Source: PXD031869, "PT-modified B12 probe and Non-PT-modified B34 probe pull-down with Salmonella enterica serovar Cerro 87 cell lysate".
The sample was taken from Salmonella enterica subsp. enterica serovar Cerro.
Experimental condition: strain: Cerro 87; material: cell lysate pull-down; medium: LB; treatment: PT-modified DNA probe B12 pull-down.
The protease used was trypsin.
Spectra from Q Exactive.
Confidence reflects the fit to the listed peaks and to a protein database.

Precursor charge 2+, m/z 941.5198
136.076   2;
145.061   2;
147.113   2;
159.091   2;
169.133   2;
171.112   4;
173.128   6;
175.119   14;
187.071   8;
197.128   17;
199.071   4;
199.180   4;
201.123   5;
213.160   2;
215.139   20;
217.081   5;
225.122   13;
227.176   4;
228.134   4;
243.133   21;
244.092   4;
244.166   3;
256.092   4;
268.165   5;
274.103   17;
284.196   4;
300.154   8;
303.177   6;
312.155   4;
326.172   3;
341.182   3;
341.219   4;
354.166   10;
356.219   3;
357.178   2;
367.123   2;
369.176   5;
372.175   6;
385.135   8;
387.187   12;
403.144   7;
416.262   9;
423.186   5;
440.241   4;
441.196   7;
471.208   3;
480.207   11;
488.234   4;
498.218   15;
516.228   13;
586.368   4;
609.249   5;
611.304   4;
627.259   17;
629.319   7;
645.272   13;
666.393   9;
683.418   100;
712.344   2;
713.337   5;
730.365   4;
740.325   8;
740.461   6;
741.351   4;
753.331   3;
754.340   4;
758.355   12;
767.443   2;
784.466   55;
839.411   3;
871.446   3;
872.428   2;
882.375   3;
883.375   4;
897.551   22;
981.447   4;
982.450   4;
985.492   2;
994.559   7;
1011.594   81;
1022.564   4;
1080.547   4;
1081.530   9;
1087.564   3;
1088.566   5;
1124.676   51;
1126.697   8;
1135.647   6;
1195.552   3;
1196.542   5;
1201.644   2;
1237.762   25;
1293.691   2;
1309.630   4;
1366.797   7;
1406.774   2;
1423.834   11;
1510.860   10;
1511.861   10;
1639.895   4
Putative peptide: ELESGELINLTPGLLQR
How sure: 99%
PTMs: none
Calculated mass: 1881.0207 Da
Precursor mass error: +2.3 ppm
Share of listed intensity explained: 77%
Bond coverage: 14 of 16
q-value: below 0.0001
Peaks accounted for:
175.119,y1
303.177,y2
416.262,y3
586.368,y5
683.418,y6
784.466,y7
897.551,y8
1011.594,y9
1124.676,y10
1237.762,y11
1366.797,y12
1423.834,y13
1510.860,y14
1639.895,y15
243.133,b2
372.175,b3
516.228,b5
645.272,b6
758.355,b7
871.446,b8
985.492,b9
666.393,y6-NH3
767.443,y7-NH3
994.559,y9-NH3
225.122,b2-H2O
354.166,b3-H2O
441.196,b4-H2O
498.218,b5-H2O
627.259,b6-H2O
1080.547,b10-H2O
1081.530,b10-NH3
215.139,a2
488.234,a5
730.365,a7
145.061,internal SG
171.112,internal GL
187.071,internal GE
199.071,internal ES-H2O
199.180,internal LI-CO
217.081,internal ES
227.176,internal LI
228.134,internal IN
256.092,internal ESG-H2O
268.165,internal PGL
274.103,internal ESG
284.196,internal GLL
300.154,internal GEL
341.219,internal LIN
356.219,internal ELI
387.187,internal LESG
403.144,internal ESGE
1511.861,y14 isotope